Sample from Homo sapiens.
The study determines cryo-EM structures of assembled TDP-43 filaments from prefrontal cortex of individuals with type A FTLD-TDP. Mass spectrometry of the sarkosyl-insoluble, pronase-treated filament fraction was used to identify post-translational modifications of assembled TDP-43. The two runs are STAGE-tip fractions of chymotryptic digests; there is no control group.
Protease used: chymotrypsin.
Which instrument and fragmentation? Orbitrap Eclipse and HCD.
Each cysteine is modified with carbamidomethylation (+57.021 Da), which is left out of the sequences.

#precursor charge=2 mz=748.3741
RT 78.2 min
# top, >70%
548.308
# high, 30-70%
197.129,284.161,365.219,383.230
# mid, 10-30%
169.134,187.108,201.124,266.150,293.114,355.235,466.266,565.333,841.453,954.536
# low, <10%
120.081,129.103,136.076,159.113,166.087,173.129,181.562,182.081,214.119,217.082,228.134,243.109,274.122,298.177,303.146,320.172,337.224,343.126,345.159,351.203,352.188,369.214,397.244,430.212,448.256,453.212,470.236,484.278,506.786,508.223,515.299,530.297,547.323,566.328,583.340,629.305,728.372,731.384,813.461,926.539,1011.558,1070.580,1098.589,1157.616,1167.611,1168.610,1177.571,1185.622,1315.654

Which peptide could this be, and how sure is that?
- YRPPDVLLGSSEY (99%)

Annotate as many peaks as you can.
imm Y 136.076, y1 182.081, y2-H2O 293.114, b2-NH3 303.146, b2 320.172, b5 629.305, b6 728.372, a7 813.461, b7 841.453, a8 926.539, b8 954.536, b9 1011.558, b10 1098.589, b11-H2O 1167.611, b11-NH3 1168.610, b11 1185.622, y12-NH3 1315.654

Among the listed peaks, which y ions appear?
y1.

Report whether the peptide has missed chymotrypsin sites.
The count is 3, after Y1, L7 and L8.